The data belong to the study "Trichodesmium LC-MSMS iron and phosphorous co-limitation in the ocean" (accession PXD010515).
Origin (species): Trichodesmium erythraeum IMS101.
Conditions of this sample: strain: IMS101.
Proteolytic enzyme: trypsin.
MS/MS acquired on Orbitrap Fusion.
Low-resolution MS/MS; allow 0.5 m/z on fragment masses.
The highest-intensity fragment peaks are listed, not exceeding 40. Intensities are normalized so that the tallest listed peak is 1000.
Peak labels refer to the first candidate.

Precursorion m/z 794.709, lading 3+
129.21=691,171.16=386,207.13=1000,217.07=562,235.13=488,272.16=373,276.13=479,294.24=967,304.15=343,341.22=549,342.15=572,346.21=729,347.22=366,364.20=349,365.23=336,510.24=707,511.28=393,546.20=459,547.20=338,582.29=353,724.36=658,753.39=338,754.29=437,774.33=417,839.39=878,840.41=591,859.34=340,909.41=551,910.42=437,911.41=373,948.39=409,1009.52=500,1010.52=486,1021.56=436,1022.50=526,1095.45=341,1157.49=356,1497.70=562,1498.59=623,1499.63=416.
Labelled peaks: 207.13 a2, 294.24 y2, 839.39 y7, 510.24 y4, 724.36 y6, 1498.59 y13 13C, 840.41 y7 13C, 1497.70 y13, 217.07 b2-H2O, 1009.52 y9, 235.13 b2, 276.13 y2-H2O, 304.15 b3-H2O
Proposed sequence: FSSNSSFKPEDFGLDTITDFK (0.90)
Modifications: none
Calculated mass: 2381.1063 Da
Share of listed intensity explained: 42%
Cleavages seen: 7 of 20
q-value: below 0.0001
Protein: Hemolysin-type calcium-binding region (Tery_1450, Q115T4)
Residues: 807-827
Taxon: Trichodesmium erythraeum
Residues the ladder does not order: F1-S2, S3-K8, P9-F12, G13-L14, T16-I17, T18-D19, F20-K21